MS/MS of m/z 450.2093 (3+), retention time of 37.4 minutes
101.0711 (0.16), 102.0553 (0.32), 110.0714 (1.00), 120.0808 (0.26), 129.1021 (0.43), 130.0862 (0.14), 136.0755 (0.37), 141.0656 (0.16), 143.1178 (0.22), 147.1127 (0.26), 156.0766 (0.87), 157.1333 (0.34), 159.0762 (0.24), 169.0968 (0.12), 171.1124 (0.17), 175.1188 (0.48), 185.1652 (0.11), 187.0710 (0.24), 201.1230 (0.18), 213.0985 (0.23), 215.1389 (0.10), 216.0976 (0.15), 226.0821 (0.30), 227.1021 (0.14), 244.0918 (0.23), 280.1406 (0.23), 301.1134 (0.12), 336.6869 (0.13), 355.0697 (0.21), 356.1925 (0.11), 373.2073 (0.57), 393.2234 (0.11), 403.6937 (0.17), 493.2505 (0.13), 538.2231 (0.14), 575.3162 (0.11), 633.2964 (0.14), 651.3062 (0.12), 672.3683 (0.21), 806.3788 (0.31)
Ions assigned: E immonium = 102.0553; H immonium = 110.0714; a2 = 143.1178; y1 = 156.0766; b2 = 171.1124; GEN internal = 301.1134; y3 = 356.1925; y7++ = 403.6937; y4 = 493.2505; PSEHS internal = 538.2231; PSEHSI internal = 651.3062; y7 = 806.3788
Plausible peptides: {"IGENEPSEHSIH": "good"}
Elemental formula: C56H85N17O22
Calculated mass: 1347.6055 Da
Precursor mass error: +0.4 ppm
Matched intensity: 37%
Bond coverage: 5 of 11
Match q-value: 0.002
Measured neutral mass: 1347.606 Da
Peptide ends: one end was not made by the enzyme
Residues the ladder does not order: I1-G2, E3-E5, P6-E8, S10-I11

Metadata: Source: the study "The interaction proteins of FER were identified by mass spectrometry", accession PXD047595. Species sampled: Arabidopsis thaliana. Peptides were generated by digestion with trypsin. Recorded with HCD fragmentation (instrument: Q Exactive Plus).